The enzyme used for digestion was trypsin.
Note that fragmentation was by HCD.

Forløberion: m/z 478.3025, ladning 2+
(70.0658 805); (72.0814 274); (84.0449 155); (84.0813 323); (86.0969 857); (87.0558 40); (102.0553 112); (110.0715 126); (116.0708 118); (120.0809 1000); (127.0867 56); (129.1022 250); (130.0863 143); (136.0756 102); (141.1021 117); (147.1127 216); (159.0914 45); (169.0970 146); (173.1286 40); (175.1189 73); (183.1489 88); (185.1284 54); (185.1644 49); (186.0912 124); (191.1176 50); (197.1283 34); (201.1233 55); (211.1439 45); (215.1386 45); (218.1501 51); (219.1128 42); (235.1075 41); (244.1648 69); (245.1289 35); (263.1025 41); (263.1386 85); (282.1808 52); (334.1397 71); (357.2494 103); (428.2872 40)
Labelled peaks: y1+ at 147.1127; y3+ at 357.2494; y4+ at 428.2872; b2+ at 245.1289; y1-H2O+ at 129.1022; y1-NH3+ at 130.0863; int. PA-CO at 141.1021; int. PA at 169.0970; int. PI-CO at 183.1489; int. AL at 185.1284; int. PI at 211.1439; int. PAL at 282.1808; imm P at 70.0658; imm V at 72.0814; imm K-NH3 at 84.0813; imm L/I at 86.0969; imm F at 120.0809
Call: FPALVAPIK, 0.98
Calculated monoisotopic mass: 954.5902 Da; Mass error: +0.2 ppm; Intensity explained: 74%; Backbone bonds with an ion: 4 of 8; Precursor neutral mass: 954.590 Da; Stretches of unproven order: F1-P2, A3-V5, P7-I8